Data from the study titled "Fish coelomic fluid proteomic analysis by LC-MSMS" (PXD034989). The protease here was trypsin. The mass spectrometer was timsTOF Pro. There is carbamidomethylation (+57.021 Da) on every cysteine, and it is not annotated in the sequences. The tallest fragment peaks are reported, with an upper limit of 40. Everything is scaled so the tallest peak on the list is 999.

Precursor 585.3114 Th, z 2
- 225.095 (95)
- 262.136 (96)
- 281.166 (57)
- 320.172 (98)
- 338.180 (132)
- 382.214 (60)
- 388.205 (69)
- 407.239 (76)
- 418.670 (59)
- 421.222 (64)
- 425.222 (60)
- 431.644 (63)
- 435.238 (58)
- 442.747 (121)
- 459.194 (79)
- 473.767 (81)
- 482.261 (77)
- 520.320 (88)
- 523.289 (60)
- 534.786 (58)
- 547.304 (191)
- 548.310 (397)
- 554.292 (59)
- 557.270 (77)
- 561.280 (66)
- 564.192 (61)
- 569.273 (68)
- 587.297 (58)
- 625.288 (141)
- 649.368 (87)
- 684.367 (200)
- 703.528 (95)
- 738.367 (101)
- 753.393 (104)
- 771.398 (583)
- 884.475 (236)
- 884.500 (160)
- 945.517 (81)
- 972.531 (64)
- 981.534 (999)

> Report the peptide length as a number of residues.
Number of residues: 11.

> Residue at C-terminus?
Lysine, K.

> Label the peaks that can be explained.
[(262.136, "y2"), (320.172, "internal LSH-H2O"), (338.180, "internal LSH"), (442.747, "y8^2"), (482.261, "y9-H2O^2"), (534.786, "y10^2"), (547.304, "y5"), (649.368, "internal PLSHLT"), (684.367, "y6"), (753.393, "y7-H2O"), (771.398, "y7"), (884.475, "y8"), (981.534, "y9")]

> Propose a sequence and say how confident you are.
- TSPLSHLTADK (prob. 0.99)

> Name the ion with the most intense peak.
The peak at m/z 981.534 is the ion y9, which here means the last 9 residues (PLSHLTADK), charge 1+.

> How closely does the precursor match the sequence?
Expected m/z 585.3117; deviation -0.5 ppm.

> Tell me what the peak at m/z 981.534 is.
m/z 981.534 is due to y9, that is, the last 9 residues (PLSHLTADK), charge 1+.

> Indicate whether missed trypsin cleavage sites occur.
None present.